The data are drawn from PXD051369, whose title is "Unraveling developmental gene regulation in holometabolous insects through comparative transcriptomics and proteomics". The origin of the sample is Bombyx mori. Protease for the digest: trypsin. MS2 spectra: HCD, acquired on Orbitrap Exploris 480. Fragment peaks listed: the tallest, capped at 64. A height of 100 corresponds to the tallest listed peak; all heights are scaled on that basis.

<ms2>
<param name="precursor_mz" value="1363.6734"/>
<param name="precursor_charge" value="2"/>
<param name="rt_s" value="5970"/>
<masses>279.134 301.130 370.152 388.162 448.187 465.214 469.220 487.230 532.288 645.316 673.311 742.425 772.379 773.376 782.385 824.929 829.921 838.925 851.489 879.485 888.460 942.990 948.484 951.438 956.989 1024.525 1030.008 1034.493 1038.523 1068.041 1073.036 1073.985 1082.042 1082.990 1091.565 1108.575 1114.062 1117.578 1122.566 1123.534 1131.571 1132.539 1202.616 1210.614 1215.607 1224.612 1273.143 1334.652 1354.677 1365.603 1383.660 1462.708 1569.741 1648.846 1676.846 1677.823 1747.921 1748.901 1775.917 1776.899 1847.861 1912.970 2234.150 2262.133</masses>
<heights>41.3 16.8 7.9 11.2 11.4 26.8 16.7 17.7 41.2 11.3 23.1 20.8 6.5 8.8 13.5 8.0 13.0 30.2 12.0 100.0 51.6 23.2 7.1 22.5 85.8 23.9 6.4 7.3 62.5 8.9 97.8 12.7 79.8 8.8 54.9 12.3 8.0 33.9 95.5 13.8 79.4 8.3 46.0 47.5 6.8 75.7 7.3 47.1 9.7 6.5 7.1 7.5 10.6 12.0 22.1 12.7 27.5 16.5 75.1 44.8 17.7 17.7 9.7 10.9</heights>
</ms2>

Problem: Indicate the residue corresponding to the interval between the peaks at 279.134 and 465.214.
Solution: The separation is 186.080, consistent with tryptophan (W) at residue mass 186.079.

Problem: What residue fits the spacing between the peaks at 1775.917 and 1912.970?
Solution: A difference of 137.053 is observed; it matches histidine (H), residue mass 137.059.

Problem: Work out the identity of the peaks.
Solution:
y2 279.134
int(HY) 301.130
int(HYS-H2O) 370.152
int(HYS) 388.162
y3 465.214
int(VHYS) 487.230
b4 532.288
b6 742.425
b13-H2O 2+ 773.376
b13 2+ 782.385
b14-H2O 2+ 829.921
b14 2+ 838.925
a7 851.489
b7 879.485
b15 2+ 888.460
b16-NH3 2+ 948.484
y7 951.438
b16 2+ 956.989
b17-NH3 2+ 1030.008
b17 2+ 1038.523
b18-H2O 2+ 1073.036
b18 2+ 1082.042
b9 1091.565
b19-H2O 2+ 1122.566
b19 2+ 1131.571
b20-H2O 2+ 1215.607
b20 2+ 1224.612
b21 2+ 1273.143
b11 1334.652
parent-H2O 2+ 1354.677
b12 1462.708
a14 1648.846
b14 1676.846
a15 1747.921
b15 1775.917
y15 1847.861
b16 1912.970
a19 2234.150
b19 2262.133

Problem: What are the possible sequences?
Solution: FRVEPLHPDQDQTLVHYSVWPY (very strong)

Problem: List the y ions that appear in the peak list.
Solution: y2, y3, y7 and y15.

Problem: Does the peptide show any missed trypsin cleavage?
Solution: Uncut after R2; total 1.

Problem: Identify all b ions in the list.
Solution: b4, b6, b7, b9, b11, b12, b13, b14, b15, b16, b17, b18, b19, b20 and b21.